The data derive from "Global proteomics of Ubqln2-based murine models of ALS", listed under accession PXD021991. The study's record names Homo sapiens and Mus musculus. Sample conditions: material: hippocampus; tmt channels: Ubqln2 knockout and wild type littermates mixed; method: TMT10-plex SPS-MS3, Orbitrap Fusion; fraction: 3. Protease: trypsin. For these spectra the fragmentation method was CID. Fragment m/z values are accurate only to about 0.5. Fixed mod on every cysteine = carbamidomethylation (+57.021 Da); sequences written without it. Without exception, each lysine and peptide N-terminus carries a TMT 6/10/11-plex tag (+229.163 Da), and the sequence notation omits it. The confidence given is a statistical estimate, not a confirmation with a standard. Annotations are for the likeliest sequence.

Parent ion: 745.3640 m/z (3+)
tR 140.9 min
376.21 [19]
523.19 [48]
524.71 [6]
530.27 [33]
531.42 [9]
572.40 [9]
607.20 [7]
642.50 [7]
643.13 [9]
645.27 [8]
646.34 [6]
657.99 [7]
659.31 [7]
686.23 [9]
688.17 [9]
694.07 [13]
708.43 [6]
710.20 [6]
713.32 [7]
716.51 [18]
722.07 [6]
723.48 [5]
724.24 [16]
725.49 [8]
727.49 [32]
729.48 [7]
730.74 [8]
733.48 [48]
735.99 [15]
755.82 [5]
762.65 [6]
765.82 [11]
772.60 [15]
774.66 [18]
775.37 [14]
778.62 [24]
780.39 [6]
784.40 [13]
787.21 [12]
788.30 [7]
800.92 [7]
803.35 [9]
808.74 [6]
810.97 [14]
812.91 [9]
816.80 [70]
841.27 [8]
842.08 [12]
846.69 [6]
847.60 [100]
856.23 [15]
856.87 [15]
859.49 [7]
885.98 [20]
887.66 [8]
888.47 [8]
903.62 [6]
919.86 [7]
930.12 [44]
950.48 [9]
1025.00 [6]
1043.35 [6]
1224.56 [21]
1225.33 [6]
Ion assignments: 376.21 (y1), 523.19 (y2), 686.23 (y3), 787.21 (y4), 841.27 (y12++), 1043.35 (b6), 724.24 (b10++), 774.66 (b11++), 856.87 (b12++), 930.12 (b13++), 607.20 (b8-H2O++), 765.82 (b11-H2O++), 847.60 (b12-H2O++), 788.30 (y4 M+1)
Peptide: CYFEDVTSTDTYFK (0.90)
Elemental formula: C96[13C]8H150N18[15N]2O32S
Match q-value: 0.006
Neutral mass: 2233.070 Da
Residues whose order the peaks leave open: C1-Y2, F3-V6, T7-D10